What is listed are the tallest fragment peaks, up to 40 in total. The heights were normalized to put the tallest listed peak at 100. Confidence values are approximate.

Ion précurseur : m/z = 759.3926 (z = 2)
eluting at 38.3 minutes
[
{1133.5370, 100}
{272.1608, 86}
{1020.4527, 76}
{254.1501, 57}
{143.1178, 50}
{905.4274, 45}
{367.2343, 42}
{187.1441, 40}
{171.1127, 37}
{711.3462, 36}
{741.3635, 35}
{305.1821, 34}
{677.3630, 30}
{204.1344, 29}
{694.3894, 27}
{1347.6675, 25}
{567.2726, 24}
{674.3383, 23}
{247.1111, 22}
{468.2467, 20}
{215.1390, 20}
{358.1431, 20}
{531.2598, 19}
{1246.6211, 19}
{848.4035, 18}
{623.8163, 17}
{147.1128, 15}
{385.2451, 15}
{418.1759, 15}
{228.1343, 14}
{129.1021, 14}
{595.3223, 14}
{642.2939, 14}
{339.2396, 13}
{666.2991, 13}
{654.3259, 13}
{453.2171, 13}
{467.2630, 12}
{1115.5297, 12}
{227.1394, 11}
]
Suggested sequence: GITILDGHGWYTGK
Match confidence: 99%
Modified residues: none
Molecular formula: C70H104N18O20
Monoisotopic mass: 1516.7674 Da
Mass error: +2.1 ppm
Matched intensity: 77%
Precursor neutral mass: 1516.771 Da
Residues the ladder does not order: G1-I2
Interpreted peaks:
[
{1133.5370, 100} <y10>
{272.1608, 86} <b3>
{1020.4527, 76} <y9>
{254.1501, 57} <b3-H2O>
{143.1178, 50} <a2>
{905.4274, 45} <y8>
{367.2343, 42} <b4-H2O>
{187.1441, 40} <int IT-CO>
{171.1127, 37} <b2>
{711.3462, 36} <y6>
{741.3635, 35} <unknown>
{305.1821, 34} <y3>
{677.3630, 30} <unknown>
{204.1344, 29} <y2>
{694.3894, 27} <unknown>
{1347.6675, 25} <y12>
{567.2726, 24} <y10 2+>
{674.3383, 23} <y12 2+>
{247.1111, 22} <unknown>
{468.2467, 20} <y4>
{215.1390, 20} <int IT>
{358.1431, 20} <unknown>
{531.2598, 19} <unknown>
{1246.6211, 19} <y11>
{848.4035, 18} <y7>
{623.8163, 17} <y11 2+>
{147.1128, 15} <y1>
{385.2451, 15} <b4>
{418.1759, 15} <unknown>
{228.1343, 14} <unknown>
{129.1021, 14} <y1-H2O>
{595.3223, 14} <unknown>
{642.2939, 14} <unknown>
{339.2396, 13} <unknown>
{666.2991, 13} <unknown>
{654.3259, 13} <y5>
{453.2171, 13} <y8 2+>
{467.2630, 12} <unknown>
{1115.5297, 12} <y10-H2O>
{227.1394, 11} <unknown>
]

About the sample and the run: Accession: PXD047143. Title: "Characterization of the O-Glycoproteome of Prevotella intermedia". Species sampled: Prevotella intermedia ATCC 25611 = DSM 20706. Experimental condition: strain: ATCC 25611. enzyme=trypsin. The data come from Orbitrap Fusion Lumos.